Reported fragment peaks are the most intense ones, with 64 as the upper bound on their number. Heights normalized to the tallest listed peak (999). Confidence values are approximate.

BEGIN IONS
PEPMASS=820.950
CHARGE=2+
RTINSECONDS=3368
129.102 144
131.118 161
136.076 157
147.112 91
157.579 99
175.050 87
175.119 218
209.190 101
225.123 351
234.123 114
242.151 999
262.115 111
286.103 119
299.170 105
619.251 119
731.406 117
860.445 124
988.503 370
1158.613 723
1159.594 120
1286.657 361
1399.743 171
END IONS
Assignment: LQIQGLQESLGEGIR
Match confidence: confident, 99%
Share of listed intensity explained: 71%
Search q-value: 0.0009
Species: Homo sapiens
Fragment assignments: 175.119 is y1+ +R, 731.406 is y7+, 860.445 is y8+ +E, 988.503 is y9+ +Q, 1158.613 is y11+ +GL, 1286.657 is y12+ +Q, 1399.743 is y13+ +I, 242.151 is b2+ +LQ, 225.123 is b2-NH3+, 299.170 is internal-IQG

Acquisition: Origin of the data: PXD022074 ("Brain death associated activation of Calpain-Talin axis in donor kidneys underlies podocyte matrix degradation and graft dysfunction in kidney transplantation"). The sample comes from Homo sapiens. Sample details: run type: fraction series; material: kidney cortex biopsy, pooled; fraction: gel slice 18. Peptides were generated by digestion with trypsin. Spectrometer: Q Exactive HF.